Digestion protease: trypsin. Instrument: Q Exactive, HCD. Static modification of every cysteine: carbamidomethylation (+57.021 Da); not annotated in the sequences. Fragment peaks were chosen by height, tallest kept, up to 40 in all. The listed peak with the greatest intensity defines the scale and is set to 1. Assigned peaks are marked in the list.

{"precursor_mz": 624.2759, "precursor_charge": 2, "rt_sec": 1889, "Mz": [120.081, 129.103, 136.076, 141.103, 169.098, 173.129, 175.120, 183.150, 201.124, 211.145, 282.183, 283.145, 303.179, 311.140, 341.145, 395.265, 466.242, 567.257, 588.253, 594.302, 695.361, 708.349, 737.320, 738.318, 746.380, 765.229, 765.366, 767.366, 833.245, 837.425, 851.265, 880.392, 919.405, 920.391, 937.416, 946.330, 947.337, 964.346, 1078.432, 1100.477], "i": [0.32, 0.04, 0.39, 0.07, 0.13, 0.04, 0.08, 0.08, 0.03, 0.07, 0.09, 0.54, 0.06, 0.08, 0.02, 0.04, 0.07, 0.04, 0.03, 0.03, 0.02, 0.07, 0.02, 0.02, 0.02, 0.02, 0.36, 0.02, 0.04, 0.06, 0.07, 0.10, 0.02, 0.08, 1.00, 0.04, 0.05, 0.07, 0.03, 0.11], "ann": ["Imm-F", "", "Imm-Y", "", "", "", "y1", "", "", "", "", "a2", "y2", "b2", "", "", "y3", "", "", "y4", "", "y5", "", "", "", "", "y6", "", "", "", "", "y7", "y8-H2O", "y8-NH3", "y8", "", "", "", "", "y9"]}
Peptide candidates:
1. FYGDGNQYQR (99%)
Mods: none
Chemical formula: C55H74N16O18
Theoretical neutral mass: 1246.5367 Da
Intensity explained: 74%
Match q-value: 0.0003
Observed mass: 1246.537 Da